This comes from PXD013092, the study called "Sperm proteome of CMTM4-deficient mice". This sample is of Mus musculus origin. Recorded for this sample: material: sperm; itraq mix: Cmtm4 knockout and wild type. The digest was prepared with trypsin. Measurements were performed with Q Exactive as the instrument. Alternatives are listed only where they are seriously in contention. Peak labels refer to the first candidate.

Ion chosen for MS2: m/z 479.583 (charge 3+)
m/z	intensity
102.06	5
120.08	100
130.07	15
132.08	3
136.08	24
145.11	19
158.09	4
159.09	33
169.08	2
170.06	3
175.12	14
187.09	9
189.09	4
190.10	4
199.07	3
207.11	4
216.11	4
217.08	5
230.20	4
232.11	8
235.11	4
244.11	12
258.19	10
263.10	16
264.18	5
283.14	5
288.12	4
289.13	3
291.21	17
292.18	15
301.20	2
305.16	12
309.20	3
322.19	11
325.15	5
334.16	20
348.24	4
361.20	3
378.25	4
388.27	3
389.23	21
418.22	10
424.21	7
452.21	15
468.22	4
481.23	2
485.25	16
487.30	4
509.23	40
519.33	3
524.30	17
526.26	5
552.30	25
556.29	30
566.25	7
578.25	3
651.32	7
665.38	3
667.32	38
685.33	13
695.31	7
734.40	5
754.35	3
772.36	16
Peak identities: 175.12 y1+ | 322.19 y2+ | 485.25 y3+ | 556.29 y4+ | 685.33 y5+ | 772.36 y6+ | 258.19 b1+ | 389.23 b2+ | 552.30 b3+ | 665.38 b4+ | 158.09 y1-NH3+ | 305.16 y2-NH3+ | 468.22 y3-NH3+ | 667.32 y5-H2O+ | 334.16 y5-H2O++ | 754.35 y6-H2O+ | 734.40 b5-H2O+ | 230.20 a1+ | 524.30 a3+ | 189.09 int. SE-CO | 199.07 int. SE-H2O | 207.11 int. AY-CO | 217.08 int. SE | 235.11 int. AY | 288.12 int. SEA | 102.06 E immonium | 120.08 F immonium | 136.08 Y immonium | 145.11 cleaved tag
Match: [iTRAQ4plex]-IMYLSEAYFR
Match probability: 0.99
Calculated mass: 1435.7292 Da
Explained intensity: 60%
Bonds covered: 9 of 9
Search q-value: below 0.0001
Species: Mus musculus
Residues the ladder does not order: none